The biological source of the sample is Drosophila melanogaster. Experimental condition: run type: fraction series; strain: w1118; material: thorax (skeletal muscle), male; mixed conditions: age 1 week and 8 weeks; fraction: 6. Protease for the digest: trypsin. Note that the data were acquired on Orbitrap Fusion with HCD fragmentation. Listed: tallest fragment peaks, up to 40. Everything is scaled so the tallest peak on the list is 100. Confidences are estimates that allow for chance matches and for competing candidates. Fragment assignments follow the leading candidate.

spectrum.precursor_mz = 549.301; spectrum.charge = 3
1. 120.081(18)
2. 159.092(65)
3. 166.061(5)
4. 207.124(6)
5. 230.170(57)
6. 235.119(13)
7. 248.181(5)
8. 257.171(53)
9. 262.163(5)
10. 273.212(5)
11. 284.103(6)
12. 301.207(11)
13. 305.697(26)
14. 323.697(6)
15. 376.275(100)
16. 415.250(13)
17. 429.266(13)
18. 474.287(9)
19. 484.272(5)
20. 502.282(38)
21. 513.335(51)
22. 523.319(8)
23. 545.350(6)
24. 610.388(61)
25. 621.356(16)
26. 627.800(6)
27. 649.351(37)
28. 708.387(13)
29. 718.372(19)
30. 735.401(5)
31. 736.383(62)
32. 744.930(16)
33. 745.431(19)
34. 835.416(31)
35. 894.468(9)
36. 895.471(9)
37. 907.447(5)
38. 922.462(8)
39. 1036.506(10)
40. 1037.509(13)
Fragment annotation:
y1 +K(tmt)	376.28
y2 +H	513.34
y2++	257.17
y3 +P	610.39
y3++	305.70
b1 +(tmt)-A	301.21
b2 +N	415.25
b3 +S	502.28
b4 +F	649.35
b5 +S	736.38
b6 +W	922.46
b7 +N	1036.51
b3-H2O	484.27
b5-H2O	718.37
a1	273.21
a3	474.29
a4	621.36
a5	708.39
a6	894.47
internal PH-CO	207.12
internal PH	235.12
F immonium	120.08
W immonium	159.09
cleaved tag	230.17
a6 13C	895.47
What it could be:
1) (tmt)-ANSFSWNPHK(tmt), probability 0.99
Modified residues: a TMT 6/10/11-plex tag on the N-terminus and a TMT 6/10/11-plex tag on K10; Monoisotopic mass: 1644.8778 Da; Intensity explained: 83%; Protein: LP10922p (Dmel\CG5618, Q9VPH6); Precursor neutral mass: 1644.881 Da